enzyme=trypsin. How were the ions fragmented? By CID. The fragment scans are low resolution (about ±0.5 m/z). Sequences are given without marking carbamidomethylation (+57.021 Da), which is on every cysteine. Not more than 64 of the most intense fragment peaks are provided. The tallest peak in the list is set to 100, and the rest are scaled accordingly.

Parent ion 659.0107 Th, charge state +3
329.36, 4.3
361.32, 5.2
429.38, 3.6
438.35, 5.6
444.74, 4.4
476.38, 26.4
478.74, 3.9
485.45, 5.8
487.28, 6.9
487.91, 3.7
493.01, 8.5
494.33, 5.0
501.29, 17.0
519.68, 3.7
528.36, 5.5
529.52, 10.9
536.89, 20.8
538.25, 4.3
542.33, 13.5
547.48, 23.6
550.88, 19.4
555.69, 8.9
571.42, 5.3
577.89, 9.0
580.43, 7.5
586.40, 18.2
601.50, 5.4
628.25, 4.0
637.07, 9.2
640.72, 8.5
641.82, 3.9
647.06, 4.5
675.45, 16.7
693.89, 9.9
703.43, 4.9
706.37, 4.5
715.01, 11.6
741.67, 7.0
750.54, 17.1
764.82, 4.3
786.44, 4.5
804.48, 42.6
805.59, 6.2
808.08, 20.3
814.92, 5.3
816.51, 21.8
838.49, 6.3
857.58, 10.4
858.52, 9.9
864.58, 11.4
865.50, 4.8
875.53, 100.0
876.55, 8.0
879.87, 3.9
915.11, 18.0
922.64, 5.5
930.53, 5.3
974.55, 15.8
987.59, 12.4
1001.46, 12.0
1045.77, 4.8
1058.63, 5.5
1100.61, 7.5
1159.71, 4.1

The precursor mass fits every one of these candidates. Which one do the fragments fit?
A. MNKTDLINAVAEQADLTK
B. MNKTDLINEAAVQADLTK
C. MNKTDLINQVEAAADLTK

A - MNKTDLINAVAEQADLTK.

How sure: 0.99
Identified fragments: 361.32 (y3), 476.38 (y4), 547.48 (y5), 675.45 (y6), 804.48 (y7), 875.53 (y8), 438.35 (y8²⁺), 974.55 (y9), 487.91 (y9²⁺), 1045.77 (y10), 1159.71 (y11), 580.43 (y11²⁺), 637.07 (y12²⁺), 922.64 (y17²⁺), 703.43 (b6), 816.51 (b7), 930.53 (b8), 1001.46 (b9), 501.29 (b9²⁺), 1100.61 (b10), 550.88 (b10²⁺), 586.40 (b11²⁺), 715.01 (b13²⁺), 750.54 (b14²⁺), 808.08 (b15²⁺), 864.58 (b16²⁺), 915.11 (b17²⁺), 786.44 (y7-H2O), 805.59 (y7 13C), 876.55 (y8 13C)